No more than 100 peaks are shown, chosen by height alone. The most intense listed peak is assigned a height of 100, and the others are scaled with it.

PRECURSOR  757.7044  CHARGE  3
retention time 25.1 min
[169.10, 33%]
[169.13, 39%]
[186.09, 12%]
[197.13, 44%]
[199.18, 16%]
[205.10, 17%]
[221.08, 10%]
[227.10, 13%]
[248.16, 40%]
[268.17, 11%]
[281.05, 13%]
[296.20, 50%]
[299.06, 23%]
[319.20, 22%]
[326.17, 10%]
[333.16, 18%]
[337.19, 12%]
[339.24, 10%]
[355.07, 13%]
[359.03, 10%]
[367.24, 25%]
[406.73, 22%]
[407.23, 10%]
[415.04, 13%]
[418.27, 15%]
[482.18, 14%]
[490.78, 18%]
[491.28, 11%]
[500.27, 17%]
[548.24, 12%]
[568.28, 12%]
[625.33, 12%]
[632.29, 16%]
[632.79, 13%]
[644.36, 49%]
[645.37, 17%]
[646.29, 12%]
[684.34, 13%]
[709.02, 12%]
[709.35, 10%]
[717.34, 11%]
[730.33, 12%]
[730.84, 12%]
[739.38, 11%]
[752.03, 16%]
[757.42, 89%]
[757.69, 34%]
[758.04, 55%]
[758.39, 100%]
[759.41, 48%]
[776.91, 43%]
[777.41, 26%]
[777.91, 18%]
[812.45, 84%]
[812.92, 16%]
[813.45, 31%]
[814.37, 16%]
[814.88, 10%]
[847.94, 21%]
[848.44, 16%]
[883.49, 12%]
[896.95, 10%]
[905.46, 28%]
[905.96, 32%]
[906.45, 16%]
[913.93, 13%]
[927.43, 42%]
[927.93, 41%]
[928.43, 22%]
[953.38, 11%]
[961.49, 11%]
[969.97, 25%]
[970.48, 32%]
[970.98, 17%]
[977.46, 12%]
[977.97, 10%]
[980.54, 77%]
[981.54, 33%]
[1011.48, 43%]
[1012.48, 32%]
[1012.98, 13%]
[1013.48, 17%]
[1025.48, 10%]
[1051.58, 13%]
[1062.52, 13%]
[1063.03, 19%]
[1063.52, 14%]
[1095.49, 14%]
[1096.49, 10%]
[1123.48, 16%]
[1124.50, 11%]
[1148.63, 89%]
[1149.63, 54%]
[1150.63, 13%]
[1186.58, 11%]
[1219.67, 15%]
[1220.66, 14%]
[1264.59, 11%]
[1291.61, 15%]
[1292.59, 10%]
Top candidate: no confident match

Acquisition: Digestion: trypsin. For these measurements the instrument was Orbitrap Exploris 240 and fragmentation was done by HCD.